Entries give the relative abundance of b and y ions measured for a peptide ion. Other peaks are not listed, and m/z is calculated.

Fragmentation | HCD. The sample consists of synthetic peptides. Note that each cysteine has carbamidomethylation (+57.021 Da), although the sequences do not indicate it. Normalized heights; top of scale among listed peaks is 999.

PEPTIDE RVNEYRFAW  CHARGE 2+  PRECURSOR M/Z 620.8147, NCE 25
205.097	497	y1
276.134	218	y2
370.220	48	b3
409.717	476	b6²⁺
423.203	76	y3
483.251	196	b7²⁺
499.262	958	b4
518.770	645	b8²⁺
662.326	79	b5
742.367	999	y5
985.453	185	y7
1084.521	254	y8

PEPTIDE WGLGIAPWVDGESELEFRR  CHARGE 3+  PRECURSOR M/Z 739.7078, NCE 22
175.119	22	y1
244.108	376	b2
357.192	185	b3
414.214	136	b4
468.749	12	y7²⁺
527.298	230	b5
561.781	51	y9²⁺
598.335	150	b6
619.294	26	y10²⁺
668.828	13	y11²⁺
810.394	714	y13²⁺
845.913	999	y14²⁺
902.455	221	y15²⁺
930.966	802	y16²⁺
987.508	229	y17²⁺
1016.018	235	y18²⁺

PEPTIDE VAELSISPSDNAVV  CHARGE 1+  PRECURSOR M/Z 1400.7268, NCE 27
171.113	17	b2
300.155	68	b3
413.239	48	b4
500.271	90	b5
613.356	47	b6
700.388	101	b7
701.346	999	y7
788.378	588	y8
797.440	20	b8
901.463	29	y9
988.495	53	y10
999.499	18	b10
1101.579	27	y11
1113.542	59	b11
1184.579	187	b12
1283.648	81	b13

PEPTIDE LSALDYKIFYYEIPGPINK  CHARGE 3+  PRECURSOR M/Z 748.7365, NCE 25
131.081	1	y2²⁺
147.113	9	y1
201.123	59	b2
261.156	27	y2
272.160	34	b3
313.187	189	y6²⁺
369.729	30	y7²⁺
374.240	2	y3
385.245	25	b4
396.219	1	b7²⁺
471.293	29	y4
500.271	27	b5
515.782	10	y9²⁺
526.295	4	b9²⁺
528.314	50	y5
597.314	2	y10²⁺
607.826	16	b10²⁺
625.367	999	y6
663.335	41	b6
689.358	27	b11²⁺
738.451	95	y7
753.879	124	b12²⁺
791.430	27	b7
791.437	27	y13²⁺
810.421	10	b13²⁺
867.493	64	y8
872.969	26	y14²⁺
904.514	31	b8
930.483	39	y15²⁺
987.025	30	y16²⁺
1022.543	58	y17²⁺
1030.557	44	y9
1051.582	43	b9
1066.059	40	y18²⁺
1193.620	21	y10
1214.646	56	b10
1340.688	15	y11
1377.709	15	b11
1453.773	5	y12
1506.751	90	b12
1619.836	15	b13

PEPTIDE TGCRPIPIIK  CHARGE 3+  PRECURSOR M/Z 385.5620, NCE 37
147.113	999	y1
159.076	194	b2
235.670	101	y4²⁺
238.108	188	b4²⁺
260.197	794	y2
286.634	153	b5²⁺
319.107	34	b3
343.176	28	b6²⁺
373.281	117	y3
391.703	29	b7²⁺
470.334	311	y4
475.208	406	b4
572.261	68	b5
583.418	7	y5
680.471	13	y6
685.345	193	b6
895.482	12	b8

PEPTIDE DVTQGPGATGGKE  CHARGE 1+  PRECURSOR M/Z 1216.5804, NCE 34
215.103	57	b2
276.155	35	y2
316.150	50	b3
333.177	47	y3
390.198	118	y4
444.209	30	b4
491.246	353	y5
501.230	131	b5
562.283	135	y6
619.305	83	y7
655.305	46	b7
716.357	826	y8
726.342	108	b8
773.379	999	y9
827.389	62	b9
884.411	209	b10
901.437	93	y10
941.432	23	b11
1002.485	223	y11
1069.527	29	b12
1101.553	72	y12

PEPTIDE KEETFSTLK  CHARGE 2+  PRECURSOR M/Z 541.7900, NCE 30
147.113	771	y1
258.145	145	b2
260.197	215	y2
298.176	34	y5²⁺
361.245	107	y3
387.187	93	b3
448.277	139	y4
488.235	44	b4
595.345	113	y5
635.304	74	b5
696.393	267	y6
722.336	67	b6
823.383	198	b7
825.435	694	y7
936.467	314	b8
954.478	999	y8

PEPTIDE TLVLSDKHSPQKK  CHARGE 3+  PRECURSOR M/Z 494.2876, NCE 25
147.113	13	y1
215.139	261	b2
250.663	2	y4²⁺
275.208	4	y2
294.179	6	y5²⁺
314.207	56	b3
362.709	13	y6²⁺
403.266	1	y3
426.756	40	y7²⁺
427.292	7	b4
447.756	8	b8²⁺
484.270	12	y8²⁺
491.272	21	b9²⁺
500.319	26	y4
514.324	1	b5
527.786	98	y9²⁺
584.328	328	y10²⁺
587.351	19	y5
603.828	1	b11²⁺
629.350	6	b6
633.862	999	y11²⁺
667.875	21	b12²⁺
690.404	33	y12²⁺
724.410	13	y6
757.445	1	b7
852.505	3	y7
967.532	1	y8
981.536	1	b9
1054.564	4	y9

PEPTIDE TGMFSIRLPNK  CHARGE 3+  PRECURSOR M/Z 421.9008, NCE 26
131.081	159	y2²⁺
147.113	88	y1
159.076	204	b2
261.156	22	y2
290.117	29	b3
358.208	98	y3
370.742	18	y6²⁺
414.259	165	y7²⁺
471.293	38	y4
487.793	790	y8²⁺
553.313	534	y9²⁺
559.295	5	b10²⁺
581.824	999	y10²⁺
627.394	60	y5
740.478	72	y6
827.510	268	y7
906.487	5	b8
974.578	149	y8

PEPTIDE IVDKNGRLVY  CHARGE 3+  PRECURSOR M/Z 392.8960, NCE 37
182.081	306	y1
213.160	68	b2
281.150	48	y2
361.203	12	y6²⁺
392.227	137	b7²⁺
425.251	91	y7²⁺
482.764	45	y8²⁺
498.303	7	b9²⁺
532.298	6	y9²⁺
550.335	31	y4
607.356	411	y5
721.399	999	y6
783.447	152	b7
849.494	222	y7
964.521	168	y8

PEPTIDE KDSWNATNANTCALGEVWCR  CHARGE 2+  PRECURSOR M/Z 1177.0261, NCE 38
175.119	278	y1
244.129	150	b2
335.150	205	y2
521.229	595	y3
620.297	616	y4
702.321	130	b6
806.361	999	y6
919.445	165	y7
1150.513	256	y9
1251.561	181	y10
1365.604	201	y11
1436.641	267	y12